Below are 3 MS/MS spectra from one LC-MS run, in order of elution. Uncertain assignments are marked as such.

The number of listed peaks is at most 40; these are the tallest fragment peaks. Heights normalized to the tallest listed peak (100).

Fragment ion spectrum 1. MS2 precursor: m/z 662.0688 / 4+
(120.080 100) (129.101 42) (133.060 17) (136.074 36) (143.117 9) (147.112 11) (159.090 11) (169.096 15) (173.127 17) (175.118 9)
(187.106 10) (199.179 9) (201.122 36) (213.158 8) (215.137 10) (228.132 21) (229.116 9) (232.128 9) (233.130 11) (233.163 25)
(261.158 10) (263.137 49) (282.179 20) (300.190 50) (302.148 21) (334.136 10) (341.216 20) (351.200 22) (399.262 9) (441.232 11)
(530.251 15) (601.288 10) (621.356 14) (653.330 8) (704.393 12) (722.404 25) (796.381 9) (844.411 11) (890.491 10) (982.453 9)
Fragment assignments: 120.080 imm(F), 136.074 imm(Y), 530.251 y4, 844.411 y7, 601.288 y5, 334.136 int ADF, 175.118 y1, 653.330 y11++
Peptide matches: {"YLALKGDADFMDYANIDKAPEER": "60%"}
Precursor neutral mass: 2644.246 Da

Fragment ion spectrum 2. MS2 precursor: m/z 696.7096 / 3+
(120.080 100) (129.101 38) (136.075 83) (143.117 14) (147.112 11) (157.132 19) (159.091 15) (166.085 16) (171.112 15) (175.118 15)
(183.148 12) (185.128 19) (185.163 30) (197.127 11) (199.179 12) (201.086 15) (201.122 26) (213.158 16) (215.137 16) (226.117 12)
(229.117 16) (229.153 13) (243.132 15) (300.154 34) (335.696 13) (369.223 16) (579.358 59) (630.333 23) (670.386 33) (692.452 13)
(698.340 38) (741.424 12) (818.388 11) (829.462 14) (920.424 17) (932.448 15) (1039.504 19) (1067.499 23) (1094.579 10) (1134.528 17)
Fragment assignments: 120.080 imm(F), 136.075 imm(Y), 300.154 int GLE, 185.163 a2, 630.333 y5, 213.158 b2, 175.118 y1, 829.462 y7
Peptide matches: {"IVGLELGADDYIAKPFNPR": "60%"}
Precursor neutral mass: 2087.107 Da

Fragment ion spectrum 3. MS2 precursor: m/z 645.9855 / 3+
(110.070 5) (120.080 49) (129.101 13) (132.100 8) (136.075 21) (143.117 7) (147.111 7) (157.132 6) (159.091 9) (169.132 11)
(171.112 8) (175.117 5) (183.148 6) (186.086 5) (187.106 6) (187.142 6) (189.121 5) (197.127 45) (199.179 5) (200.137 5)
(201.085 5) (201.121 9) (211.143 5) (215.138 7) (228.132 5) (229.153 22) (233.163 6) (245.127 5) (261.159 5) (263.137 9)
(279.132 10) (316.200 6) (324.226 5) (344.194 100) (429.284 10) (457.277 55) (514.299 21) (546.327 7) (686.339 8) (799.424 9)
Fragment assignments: 457.277 y4, 120.080 imm(F), 229.153 y2-NH3, 129.101 y1-H2O, 799.424 y7, 686.339 y6, 147.111 y1, 186.086 b2
Peptide matches: {"NAEQSFAFEILNDPNVK": "85%"}
Precursor neutral mass: 1934.935 Da
Order not shown by the fragments: N1-A2, E3-I10, N12-D13, P14-V16

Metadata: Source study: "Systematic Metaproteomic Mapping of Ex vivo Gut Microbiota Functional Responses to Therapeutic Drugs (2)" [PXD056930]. Recorded for this sample: organism: human gut metagenome; material: feces (ex vivo cultured gut microbiota). Digest: trypsin. Fragmentation: HCD; instrument: Orbitrap Exploris 480.